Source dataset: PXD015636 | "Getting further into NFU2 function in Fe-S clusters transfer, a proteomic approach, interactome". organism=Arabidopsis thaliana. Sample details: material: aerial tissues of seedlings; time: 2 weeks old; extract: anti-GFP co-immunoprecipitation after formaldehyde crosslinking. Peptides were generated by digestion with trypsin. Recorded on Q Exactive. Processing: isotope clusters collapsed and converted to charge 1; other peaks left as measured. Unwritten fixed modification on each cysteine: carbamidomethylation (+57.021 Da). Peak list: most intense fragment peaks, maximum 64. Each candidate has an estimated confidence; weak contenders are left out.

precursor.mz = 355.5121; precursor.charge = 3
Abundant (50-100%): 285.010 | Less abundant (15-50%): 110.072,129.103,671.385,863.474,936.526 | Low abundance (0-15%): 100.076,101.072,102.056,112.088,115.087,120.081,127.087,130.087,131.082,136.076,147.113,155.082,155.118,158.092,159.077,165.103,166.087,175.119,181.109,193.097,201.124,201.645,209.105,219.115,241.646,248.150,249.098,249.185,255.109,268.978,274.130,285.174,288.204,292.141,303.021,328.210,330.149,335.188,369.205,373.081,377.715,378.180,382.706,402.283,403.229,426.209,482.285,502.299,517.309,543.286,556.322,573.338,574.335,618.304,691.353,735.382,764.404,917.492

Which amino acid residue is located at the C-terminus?
Lysine, i.e. K.

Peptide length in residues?
9 residues.

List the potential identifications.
{"M[Oxidation]VM[Oxidation]PGDRVK": "99%"}

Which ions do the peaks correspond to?
112.088 is imm(R-NH3), 129.103 is y1-H2O, 130.087 is y1-NH3, 147.113 is y1, 201.645 is y3++, 219.115 is a2, 330.149 is b3-CH4SO, 402.283 is y3, 517.309 is y4, 556.322 is y5-H2O, 574.335 is y5, 671.385 is y6, 917.492 is y8

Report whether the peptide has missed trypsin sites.
Number missed: 1, directly after R7.

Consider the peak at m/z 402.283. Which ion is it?
m/z: 402.283 | Ion: y3 | Description: the last 3 residues (RVK), charge 1+

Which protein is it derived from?
Elongation factor Tu, chloroplastic (TUFA, P17745), residues 432 to 440; it is shared, with other genes numbering 2.